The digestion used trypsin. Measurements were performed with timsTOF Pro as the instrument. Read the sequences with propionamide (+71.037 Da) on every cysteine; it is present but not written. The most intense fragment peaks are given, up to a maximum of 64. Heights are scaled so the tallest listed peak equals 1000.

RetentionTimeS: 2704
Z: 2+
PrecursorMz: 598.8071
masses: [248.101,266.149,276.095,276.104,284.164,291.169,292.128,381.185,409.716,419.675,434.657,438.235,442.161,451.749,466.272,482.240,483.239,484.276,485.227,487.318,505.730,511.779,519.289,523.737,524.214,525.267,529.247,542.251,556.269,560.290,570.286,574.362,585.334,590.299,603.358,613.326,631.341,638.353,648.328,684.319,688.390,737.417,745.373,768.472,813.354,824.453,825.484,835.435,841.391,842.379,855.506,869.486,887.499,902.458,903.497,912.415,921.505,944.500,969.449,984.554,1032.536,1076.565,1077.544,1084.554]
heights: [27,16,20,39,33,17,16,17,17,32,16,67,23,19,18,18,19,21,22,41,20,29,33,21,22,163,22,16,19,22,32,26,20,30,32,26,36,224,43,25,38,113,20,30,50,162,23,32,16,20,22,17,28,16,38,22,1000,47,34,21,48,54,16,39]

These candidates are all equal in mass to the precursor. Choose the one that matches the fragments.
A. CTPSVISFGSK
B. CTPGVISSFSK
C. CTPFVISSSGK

A, i.e. CTPSVISFGSK.

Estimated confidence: almost certain, 99%
Annotation:
| m/z | ion |
|---|---|
| 276.104 | b2 |
| 291.169 | y3 |
| 292.128 | int. SFG |
| 438.235 | y4 |
| 484.276 | int. PSVIS |
| 511.779 | y10^2 |
| 525.267 | y5 |
| 590.299 | precursor-NH3^2 |
| 631.341 | int. PSVISF |
| 638.353 | y6 |
| 737.417 | y7 |
| 824.453 | y8 |
| 903.497 | y9-H2O |
| 921.505 | y9 |